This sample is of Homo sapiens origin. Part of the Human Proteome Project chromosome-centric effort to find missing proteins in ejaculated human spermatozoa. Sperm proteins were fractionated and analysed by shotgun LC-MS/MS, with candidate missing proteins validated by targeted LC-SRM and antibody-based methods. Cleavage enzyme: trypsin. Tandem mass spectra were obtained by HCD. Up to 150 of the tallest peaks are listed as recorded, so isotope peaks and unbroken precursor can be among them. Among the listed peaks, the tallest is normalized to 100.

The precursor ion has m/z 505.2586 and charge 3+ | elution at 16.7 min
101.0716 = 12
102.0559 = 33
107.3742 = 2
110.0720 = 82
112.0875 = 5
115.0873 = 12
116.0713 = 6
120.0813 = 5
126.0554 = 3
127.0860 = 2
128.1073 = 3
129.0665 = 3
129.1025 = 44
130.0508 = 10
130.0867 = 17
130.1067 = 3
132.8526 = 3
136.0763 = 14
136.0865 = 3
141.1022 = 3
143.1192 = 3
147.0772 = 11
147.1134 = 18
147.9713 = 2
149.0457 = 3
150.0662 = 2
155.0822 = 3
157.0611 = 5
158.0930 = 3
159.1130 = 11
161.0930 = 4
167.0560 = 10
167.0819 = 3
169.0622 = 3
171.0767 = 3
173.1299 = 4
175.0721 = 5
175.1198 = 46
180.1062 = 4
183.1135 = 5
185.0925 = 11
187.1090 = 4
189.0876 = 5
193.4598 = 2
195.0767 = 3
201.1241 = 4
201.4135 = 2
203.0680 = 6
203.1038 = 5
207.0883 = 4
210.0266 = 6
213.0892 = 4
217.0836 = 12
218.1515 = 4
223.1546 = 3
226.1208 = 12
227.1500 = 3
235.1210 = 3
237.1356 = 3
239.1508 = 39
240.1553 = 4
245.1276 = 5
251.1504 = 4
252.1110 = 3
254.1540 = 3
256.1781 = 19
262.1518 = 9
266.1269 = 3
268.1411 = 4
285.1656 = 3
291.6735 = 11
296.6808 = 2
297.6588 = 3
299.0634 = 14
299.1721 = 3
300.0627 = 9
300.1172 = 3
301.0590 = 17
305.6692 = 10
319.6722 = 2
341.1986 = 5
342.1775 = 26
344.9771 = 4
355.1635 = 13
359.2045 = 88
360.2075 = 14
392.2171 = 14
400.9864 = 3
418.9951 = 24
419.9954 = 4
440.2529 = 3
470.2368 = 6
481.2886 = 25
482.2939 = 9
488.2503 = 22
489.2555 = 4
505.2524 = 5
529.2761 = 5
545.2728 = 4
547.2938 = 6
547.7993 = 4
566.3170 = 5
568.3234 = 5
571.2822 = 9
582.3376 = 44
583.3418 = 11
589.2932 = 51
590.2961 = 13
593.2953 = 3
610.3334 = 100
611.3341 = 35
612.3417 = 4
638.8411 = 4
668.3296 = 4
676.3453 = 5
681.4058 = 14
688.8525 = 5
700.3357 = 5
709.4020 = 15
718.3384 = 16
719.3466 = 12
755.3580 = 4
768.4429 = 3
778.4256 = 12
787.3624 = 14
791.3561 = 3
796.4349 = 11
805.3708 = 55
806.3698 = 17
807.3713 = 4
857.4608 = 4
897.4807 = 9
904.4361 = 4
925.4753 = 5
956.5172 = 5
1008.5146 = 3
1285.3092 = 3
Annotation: 175.1198 [y1 +R], 262.1518 [y2 +S], 359.2045 [y3 +P], 180.1062 [y3^2], 488.2503 [y4 +E], 589.2932 [y5 +T], 718.3384 [y6 +E], 805.3708 [y7 +S], 904.4361 [y8 +V], 256.1781 [b2 +VR], 481.2886 [b4 +PQ], 610.3334 [b5 +E], 305.6692 [b5^2], 709.4020 [b6 +V], 796.4349 [b7 +S], 925.4753 [b8 +E], 158.0930 [y1-17], 245.1276 [y2-17], 341.1986 [y3-18], 342.1775 [y3-17], 470.2368 [y4-18], 571.2822 [y5-18], 700.3357 [y6-18], 787.3624 [y7-18], 239.1508 [b2-17], 120.0813 [b2-17^2], 778.4256 [b7-18], 1008.5146 [b9-18], 582.3376 [a5], 681.4058 [a6], 768.4429 [a7], 897.4807 [a8], 159.1130 [int. VS-28], 167.0819 [int. PS-18], 185.0925 [int. PS], 187.1090 [int. VS], 189.0876 [int. SE-28], 217.0836 [int. SE], 226.1208 [int. PQ], 355.1635 [int. PQE], 101.0716 [Q immonium], 102.0559 [E immonium], 112.0875 [R-17 immonium], 240.1553 [b2-17 M+1], 360.2075 [y3 M+1], 482.2939 [b4 M+1], 489.2555 [y4 M+1], 583.3418 [a5 M+1], 590.2961 [y5 M+1], 611.3341 [b5 M+1], 612.3417 [b5 M+2], 719.3466 [y6 M+1], 806.3698 [y7 M+1], 807.3713 [y7 M+2]
Candidate: VRPQEVSETEPSR
Confidence: firm
PTMs: none
Chemical formula: C62H104N20O24
Precursor mass error: +0.5 ppm
Share of listed intensity explained: 62%
Cleavages seen: 10 of 12
Protein match: Cilia- and flagella-associated protein 57 (CFAP57, Q96MR6)